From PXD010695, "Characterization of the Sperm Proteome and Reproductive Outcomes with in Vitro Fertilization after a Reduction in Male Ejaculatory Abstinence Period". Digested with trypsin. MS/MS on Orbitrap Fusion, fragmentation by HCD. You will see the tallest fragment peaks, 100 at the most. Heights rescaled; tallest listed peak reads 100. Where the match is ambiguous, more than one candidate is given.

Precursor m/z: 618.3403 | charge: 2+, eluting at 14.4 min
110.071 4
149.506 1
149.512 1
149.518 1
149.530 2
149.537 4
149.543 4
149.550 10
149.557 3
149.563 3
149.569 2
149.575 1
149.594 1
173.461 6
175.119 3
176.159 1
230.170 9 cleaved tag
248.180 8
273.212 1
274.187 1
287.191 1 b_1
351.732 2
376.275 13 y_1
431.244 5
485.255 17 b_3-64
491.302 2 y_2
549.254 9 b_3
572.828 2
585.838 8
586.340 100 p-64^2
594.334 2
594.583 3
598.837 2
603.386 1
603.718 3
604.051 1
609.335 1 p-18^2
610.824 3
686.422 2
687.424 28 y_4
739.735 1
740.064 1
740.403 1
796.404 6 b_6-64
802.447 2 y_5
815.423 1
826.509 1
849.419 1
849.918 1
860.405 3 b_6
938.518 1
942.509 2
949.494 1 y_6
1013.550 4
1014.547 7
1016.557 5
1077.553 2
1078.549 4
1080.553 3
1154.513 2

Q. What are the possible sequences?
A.
  [TMT6plex]-GM[Oxidation]DPVDK[TMT6plex] (confident)

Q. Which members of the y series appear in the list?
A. y1, y2, y4, y5 and y6.

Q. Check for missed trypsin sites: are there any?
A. Count: 0.

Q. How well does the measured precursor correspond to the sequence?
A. Theoretical m/z = 618.3389, thus error = +2.2 ppm.

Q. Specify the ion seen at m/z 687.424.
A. m/z 687.424 is y_4: the last 4 residues (PVDK), charge 1+.